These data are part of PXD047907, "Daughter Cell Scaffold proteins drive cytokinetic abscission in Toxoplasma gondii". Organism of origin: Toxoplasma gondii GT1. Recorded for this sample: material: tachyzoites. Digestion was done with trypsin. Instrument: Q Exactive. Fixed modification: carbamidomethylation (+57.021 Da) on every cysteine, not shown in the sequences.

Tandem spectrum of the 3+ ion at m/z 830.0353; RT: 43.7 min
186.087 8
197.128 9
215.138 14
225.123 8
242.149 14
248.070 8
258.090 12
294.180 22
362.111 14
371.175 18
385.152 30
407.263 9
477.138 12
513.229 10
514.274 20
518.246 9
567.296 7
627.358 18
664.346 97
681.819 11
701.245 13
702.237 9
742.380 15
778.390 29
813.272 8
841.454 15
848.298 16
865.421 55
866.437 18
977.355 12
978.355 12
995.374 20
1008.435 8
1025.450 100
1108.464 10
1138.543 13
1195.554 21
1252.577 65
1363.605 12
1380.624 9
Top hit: ELCSNDEFLQGGICSNPCLFK
Reliability: secure
Modifications: only the fixed ones
Precursor mass error: -1.1 ppm
Matched intensity: 85%
Bond coverage: 13 of 20
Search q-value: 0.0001
Residues the ladder does not order: E1-E7, F20-K21
Fragment assignments: 186.09 is internal QG; 215.14 is a2; 225.12 is b2-H2O; 242.15 is internal LQ; 248.07 is internal CS; 258.09 is internal PC; 294.18 is y2; 362.11 is internal CSN; 371.18 is internal PCL; 385.15 is b3-H2O; 407.26 is y3; 477.14 is internal CSND; 513.23 is y8++; 567.30 is y4; 664.35 is y5; 681.82 is y12-H2O++; 702.24 is b6-NH3; 778.39 is y6; 848.30 is b7; 865.42 is y7; 977.36 is b8-H2O; 978.36 is b8-NH3; 995.37 is b8; 1008.44 is y8-NH3; 1025.45 is y8; 1108.46 is b9; 1138.54 is y9; 1195.55 is y10; 1252.58 is y11; 1363.61 is y12-NH3; 1380.62 is y12
Likely co-fragmented peptide: ALDQLVDEGKEAADTNPPATLCAVVDLPQNR (4+), giving 514.27 is y4; 627.36 is y5; 742.38 is y6; 841.45 is y7